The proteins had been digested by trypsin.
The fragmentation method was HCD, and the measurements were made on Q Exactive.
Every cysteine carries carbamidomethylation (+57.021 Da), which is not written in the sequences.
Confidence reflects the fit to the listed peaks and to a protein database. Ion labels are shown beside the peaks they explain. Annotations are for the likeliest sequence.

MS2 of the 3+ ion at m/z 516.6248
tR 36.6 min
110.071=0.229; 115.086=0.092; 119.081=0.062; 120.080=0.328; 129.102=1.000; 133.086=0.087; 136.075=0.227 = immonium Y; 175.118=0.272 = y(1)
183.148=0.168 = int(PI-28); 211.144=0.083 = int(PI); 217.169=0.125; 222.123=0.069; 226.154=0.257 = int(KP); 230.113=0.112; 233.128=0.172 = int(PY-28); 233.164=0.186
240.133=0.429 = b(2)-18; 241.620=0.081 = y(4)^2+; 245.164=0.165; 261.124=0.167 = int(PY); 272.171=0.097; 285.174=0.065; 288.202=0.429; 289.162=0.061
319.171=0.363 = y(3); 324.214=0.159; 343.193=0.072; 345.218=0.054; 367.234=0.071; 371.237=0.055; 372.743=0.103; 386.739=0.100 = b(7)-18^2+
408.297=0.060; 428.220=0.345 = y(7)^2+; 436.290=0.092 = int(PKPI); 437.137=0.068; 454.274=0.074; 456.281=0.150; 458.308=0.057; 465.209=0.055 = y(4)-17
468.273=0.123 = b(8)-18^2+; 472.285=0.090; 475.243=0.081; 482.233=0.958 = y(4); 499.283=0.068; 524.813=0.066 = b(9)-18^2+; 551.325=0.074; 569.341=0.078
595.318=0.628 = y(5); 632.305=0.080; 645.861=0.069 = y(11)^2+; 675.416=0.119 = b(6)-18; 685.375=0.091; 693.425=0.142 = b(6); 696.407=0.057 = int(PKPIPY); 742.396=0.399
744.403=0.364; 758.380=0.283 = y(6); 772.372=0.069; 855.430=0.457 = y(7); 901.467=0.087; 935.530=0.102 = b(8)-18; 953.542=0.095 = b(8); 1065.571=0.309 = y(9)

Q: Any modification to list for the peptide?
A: No, there is none to report.

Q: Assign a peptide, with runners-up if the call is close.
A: EKPKPIPYIYGSR
Estimated confidence: 99%
Next best: none

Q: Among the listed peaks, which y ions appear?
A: y1, y3, y4, y5, y6, y7, y9 and y11.

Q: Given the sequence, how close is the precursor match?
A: Theoretical m/z 516.6242; mass error +1.2 ppm.

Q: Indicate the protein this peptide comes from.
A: Glucose-6-phosphate 1-dehydrogenase (G6PD, P11413), residues 475 to 487.